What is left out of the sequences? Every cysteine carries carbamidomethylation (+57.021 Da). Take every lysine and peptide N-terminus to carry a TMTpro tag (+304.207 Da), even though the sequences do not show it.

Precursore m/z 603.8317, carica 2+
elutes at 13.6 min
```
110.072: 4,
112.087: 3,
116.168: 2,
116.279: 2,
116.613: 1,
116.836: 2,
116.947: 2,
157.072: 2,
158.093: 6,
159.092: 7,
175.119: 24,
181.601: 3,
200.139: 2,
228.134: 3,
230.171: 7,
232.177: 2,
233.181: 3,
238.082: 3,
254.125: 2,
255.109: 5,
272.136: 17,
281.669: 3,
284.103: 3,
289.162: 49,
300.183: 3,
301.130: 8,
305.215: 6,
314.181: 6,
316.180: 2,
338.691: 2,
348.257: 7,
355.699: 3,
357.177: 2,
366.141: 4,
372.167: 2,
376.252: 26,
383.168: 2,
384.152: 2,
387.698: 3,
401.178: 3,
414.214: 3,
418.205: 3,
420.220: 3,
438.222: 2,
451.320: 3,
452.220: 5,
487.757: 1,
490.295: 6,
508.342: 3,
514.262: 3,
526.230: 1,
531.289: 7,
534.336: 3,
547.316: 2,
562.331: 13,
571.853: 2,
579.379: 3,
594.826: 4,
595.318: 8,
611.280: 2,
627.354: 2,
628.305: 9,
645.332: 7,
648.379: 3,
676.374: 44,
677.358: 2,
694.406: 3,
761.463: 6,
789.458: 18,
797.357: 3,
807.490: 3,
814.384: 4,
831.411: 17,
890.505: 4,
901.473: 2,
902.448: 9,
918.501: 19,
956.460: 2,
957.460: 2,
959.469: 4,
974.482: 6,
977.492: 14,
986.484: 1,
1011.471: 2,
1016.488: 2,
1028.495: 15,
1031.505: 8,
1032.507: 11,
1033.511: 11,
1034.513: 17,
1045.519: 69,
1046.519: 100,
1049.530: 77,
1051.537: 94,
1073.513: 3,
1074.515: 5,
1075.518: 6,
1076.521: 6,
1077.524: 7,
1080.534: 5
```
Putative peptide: AWNLENR
Match probability: 99%
Modifications: only the fixed ones; Monoisotopic mass: 1205.6478 Da; Mass error: +0.9 ppm; Intensity explained: 35%; Bonds covered: 6 of 6; Protein match: Phosphoglycerate mutase 1 (Pgam1, Q9DBJ1); Protein positions: 15-21; Precursor neutral mass: 1205.649 Da; Peptide ends: one end was not made by the enzyme
Explained peaks: y2 at 289.162; b3 at 676.374; b1 at 376.252; y1 at 175.119; b5 at 918.501; b4 at 789.458; y2-NH3 at 272.136; y6 at 831.411; b2 at 562.331; y5-NH3 at 628.305; precursor-NH3^2 at 595.318; y5 at 645.332; imm W at 159.092; y4 at 531.289; a1 at 348.257; intact tag at 305.215; a4 at 761.463; y1-NH3 at 158.093; y6-NH3 at 814.384; a5 at 890.505; precursor-H2O^2 at 594.826; a3 at 648.379; y3 at 418.205; y3-NH3 at 401.178; internal-WNL at 414.214; y4-NH3 at 514.262; a2 at 534.336; imm R-NH3 at 112.087; internal-NLE at 357.177; b5-NH3 at 901.473

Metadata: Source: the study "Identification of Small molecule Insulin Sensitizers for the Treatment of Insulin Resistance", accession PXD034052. Sample organism: Mus musculus. The sample: multiplex: pooled TMTpro-16plex channels of mixed experimental conditions. Proteolysis was carried out with trypsin. Instrument and fragmentation method: Orbitrap Eclipse, HCD.